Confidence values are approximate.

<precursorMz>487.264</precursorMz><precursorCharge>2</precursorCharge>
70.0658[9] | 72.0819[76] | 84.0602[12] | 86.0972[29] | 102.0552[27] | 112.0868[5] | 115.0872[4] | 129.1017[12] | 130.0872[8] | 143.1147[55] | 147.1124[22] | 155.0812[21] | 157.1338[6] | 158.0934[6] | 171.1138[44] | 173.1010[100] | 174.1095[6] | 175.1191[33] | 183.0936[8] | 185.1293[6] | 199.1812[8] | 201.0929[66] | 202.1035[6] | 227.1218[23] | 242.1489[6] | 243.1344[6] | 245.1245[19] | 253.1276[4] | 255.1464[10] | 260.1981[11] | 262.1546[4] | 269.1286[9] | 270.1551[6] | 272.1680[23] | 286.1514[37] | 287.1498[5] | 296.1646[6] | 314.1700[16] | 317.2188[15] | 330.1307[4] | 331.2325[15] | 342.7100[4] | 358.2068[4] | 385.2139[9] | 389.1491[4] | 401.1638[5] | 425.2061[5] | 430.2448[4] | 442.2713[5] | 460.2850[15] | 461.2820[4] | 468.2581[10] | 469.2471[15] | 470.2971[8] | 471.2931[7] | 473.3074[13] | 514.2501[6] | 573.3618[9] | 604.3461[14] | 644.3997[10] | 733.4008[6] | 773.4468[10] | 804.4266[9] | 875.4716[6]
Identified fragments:
imm L/I 86.0972
imm E 102.0552
y1 147.1124
y3 331.2325
y4 460.2850
y1-H2O 129.1017
y2 260.1981
y6 644.3997
y7 773.4468
y5 573.3618
y1-NH3 130.0872
b5 514.2501
b4 401.1638
y4-H2O 442.2713
b3 330.1307
Best hit: AEEAIEALK 99%
PTMs: none | Elemental formula: C42H72N10O16 | Monoisotopic mass: 972.5128 Da | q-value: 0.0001 | Species: Streptococcus pneumoniae | Observed mass: 972.513 Da | Order taken from the database: A1-E2
Another precursor seems to contribute: VAAEMGVGIK [z=2] - b2 171.1138, b3 242.1489, y3 317.2188, y5 473.3074, y6 604.3461, y8 804.4266, y9 875.4716

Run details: Taxonomy: Streptococcus pneumoniae TIGR4. Recorded for this sample: strain: TIGR4; material: purified 70S ribosome; extract: in-gel trypsin digest, three gel slices. The peptides result from digestion with trypsin. What were the spectra measured on? Q Exactive HF.